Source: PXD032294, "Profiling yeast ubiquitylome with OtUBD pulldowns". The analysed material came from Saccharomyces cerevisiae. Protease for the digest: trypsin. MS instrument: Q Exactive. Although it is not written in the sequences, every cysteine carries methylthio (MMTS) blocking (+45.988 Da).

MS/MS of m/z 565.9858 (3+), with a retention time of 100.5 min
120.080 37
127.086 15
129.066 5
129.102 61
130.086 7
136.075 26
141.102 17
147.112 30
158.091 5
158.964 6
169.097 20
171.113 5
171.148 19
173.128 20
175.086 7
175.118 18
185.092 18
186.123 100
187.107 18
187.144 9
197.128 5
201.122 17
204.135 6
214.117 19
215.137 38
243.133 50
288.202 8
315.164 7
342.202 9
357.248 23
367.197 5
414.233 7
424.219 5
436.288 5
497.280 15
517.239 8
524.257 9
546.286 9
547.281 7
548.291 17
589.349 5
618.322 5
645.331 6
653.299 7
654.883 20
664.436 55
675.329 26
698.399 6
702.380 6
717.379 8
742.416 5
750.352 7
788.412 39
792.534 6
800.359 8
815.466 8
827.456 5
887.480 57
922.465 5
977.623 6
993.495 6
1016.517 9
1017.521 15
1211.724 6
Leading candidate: NVSSPSFNAKPPLPIK
Probability: 99%
Formula: C78H126N20O22; Calculated mass: 1694.9356 Da; Intensity explained: 37%; Bond coverage: 8 of 15; Source protein: Protein ECM25 (ECM25, P32525); Species: Saccharomyces cerevisiae; Precursor neutral mass: 1694.936 Da; Order not fixed by the main ion series: N1-V2, S6-A9, P11-L13, P14-I15
Annotation:
y_1	147.112
y_3	357.248
y_6	664.436
y_7	792.534
y_11	1211.724
y_12++	654.883
y_13++	698.399
b_2	214.117
y_1-H2O	129.102
y_1-NH3	130.086
a_2	186.123
KPPL internal	436.288
PSFNA internal	517.239
PSFNAK internal	645.331
immonium F	120.080